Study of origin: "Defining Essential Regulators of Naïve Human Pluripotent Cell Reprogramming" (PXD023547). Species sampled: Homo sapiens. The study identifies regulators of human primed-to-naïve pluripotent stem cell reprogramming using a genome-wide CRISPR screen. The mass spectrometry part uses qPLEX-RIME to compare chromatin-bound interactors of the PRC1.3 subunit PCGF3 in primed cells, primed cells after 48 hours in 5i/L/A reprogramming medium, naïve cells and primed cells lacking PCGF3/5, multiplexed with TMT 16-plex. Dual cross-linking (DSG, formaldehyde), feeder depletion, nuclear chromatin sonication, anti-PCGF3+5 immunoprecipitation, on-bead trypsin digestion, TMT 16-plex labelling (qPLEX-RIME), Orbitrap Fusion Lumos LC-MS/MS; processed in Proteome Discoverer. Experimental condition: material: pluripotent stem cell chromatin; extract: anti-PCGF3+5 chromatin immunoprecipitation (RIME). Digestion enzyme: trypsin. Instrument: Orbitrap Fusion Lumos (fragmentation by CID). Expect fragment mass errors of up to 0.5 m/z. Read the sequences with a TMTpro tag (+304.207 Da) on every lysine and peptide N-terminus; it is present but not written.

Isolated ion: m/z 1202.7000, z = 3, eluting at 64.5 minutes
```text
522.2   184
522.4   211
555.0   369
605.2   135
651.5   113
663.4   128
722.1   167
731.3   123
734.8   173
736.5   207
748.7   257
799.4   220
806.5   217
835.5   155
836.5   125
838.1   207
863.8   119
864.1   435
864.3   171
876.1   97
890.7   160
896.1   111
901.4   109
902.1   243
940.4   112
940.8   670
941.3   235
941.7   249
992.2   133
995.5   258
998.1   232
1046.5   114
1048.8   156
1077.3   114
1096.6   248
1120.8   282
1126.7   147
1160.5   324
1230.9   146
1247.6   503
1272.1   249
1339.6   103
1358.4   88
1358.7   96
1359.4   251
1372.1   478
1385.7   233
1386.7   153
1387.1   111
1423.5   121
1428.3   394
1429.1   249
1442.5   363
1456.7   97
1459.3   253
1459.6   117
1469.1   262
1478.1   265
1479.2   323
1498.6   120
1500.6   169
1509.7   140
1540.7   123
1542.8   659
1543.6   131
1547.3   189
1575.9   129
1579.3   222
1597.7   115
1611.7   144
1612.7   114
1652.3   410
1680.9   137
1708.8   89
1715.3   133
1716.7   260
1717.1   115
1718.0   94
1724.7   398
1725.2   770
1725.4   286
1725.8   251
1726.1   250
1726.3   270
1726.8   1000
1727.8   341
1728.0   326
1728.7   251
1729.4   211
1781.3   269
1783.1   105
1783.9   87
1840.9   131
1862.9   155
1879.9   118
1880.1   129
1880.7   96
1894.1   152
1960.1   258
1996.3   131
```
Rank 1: NGFIQSLKDDPSVSKEILAEAK
Match probability: 0.99
Mods: only the fixed ones
Elemental formula: C137[13C]28H273N31[15N]8O48
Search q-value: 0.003
Organism: Staphylococcus aureus
Peak identities:
y2: 522.4
y3: 651.5
y5: 835.5
y11: 1783.1
y12: 1880.1
y12++: 940.8
y13++: 998.1
y15++: 1272.1
y17++: 1372.1
y19+++: 995.5
b4: 736.5
b9++: 806.5
b10: 1726.8
b10++: 864.1
b18++: 1442.5
b20++: 1542.8
b10 iso1: 1727.8